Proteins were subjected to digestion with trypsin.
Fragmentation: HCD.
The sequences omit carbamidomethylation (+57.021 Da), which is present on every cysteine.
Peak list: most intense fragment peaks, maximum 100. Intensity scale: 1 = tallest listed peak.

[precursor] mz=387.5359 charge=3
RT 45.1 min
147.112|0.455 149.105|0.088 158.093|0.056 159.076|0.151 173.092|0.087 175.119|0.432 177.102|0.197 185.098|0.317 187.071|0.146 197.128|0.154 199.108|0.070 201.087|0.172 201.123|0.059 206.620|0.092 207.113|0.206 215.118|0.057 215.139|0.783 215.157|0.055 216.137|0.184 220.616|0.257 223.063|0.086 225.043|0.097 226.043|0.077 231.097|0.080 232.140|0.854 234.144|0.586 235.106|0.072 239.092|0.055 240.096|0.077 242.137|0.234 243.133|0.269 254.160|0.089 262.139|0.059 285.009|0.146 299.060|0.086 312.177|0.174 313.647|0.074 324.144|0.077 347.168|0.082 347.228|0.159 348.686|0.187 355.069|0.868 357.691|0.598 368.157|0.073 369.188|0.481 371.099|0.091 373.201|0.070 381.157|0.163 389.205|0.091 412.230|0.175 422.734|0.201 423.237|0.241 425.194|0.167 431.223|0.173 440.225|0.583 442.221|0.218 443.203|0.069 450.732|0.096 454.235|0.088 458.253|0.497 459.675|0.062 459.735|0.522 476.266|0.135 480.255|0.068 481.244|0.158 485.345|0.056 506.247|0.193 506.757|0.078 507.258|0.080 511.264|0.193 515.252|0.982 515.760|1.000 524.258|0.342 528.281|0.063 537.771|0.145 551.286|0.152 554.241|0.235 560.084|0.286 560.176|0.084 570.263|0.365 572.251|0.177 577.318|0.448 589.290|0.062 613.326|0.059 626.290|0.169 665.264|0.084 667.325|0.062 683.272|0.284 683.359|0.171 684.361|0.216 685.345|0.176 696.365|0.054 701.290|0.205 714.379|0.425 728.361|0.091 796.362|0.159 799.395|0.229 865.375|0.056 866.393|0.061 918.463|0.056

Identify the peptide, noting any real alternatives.
LEGFHTQ(deam)ISK, probability 0.99

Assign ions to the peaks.
515.25 (y9-H2O^2+) | 215.14 (a2) | 357.69 (y6^2+) | 234.14 (y2) | 459.74 (y8^2+) | 458.25 (y4-H2O) | 147.11 (y1) | 577.32 (y5) | 714.38 (y6) | 524.26 (y9^2+) | 243.13 (b2) | 348.69 (y6-H2O^2+) | 216.14 (y2-H2O) | 431.22 (y7^2+) | 796.36 (b7-H2O) | 347.23 (y3) | 476.27 (y4) | 450.73 (y8-H2O^2+) | 368.16 (internal-HTQ(deam)) | 443.20 (internal-GFHT) | 667.33 (b6-H2O) | 918.46 (y8) | 696.37 (y6-H2O)
Probable second peptide in the scan: PRDAADAVRELDGR (4+, m/z 385.95): 175.12 (y1) | 232.14 (y2) | 254.16 (b2) | 347.17 (y3) | 369.19 (b3) | 440.23 (b4) | 511.26 (b5) | 589.29 (y5) | 626.29 (b6)